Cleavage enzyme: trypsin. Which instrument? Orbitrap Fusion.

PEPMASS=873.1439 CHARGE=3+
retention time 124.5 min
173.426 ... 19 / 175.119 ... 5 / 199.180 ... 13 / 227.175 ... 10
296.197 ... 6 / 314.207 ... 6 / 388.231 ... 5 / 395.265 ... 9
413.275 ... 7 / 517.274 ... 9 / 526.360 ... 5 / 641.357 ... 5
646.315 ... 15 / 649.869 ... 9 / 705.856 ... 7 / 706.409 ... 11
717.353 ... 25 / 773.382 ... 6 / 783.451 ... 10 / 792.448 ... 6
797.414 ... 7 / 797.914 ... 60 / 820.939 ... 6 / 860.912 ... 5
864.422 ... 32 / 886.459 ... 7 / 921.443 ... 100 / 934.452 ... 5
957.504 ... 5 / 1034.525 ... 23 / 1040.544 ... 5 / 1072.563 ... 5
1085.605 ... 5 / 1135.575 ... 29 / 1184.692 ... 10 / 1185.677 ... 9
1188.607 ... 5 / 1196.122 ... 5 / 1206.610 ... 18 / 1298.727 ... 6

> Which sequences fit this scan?
LLSVLSTKENVNLATLGFAEENVR (prob. 0.99)

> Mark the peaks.
m/z 175.119: y1
m/z 199.180: a2
m/z 227.175: b2
m/z 296.197: b3-H2O
m/z 314.207: b3
m/z 388.231: y3
m/z 395.265: b4-H2O
m/z 413.275: b4
m/z 517.274: y4
m/z 526.360: b5
m/z 641.357: b12-NH3 2+
m/z 646.315: y5
m/z 649.869: b12 2+
m/z 706.409: b13 2+
m/z 717.353: y6
m/z 783.451: b15-H2O 2+
m/z 792.448: b15 2+
m/z 864.422: y7
m/z 921.443: y8
m/z 1034.525: y9
m/z 1135.575: y10
m/z 1184.692: b11
m/z 1188.607: y11-H2O
m/z 1196.122: y22 2+
m/z 1206.610: y11
m/z 1298.727: b12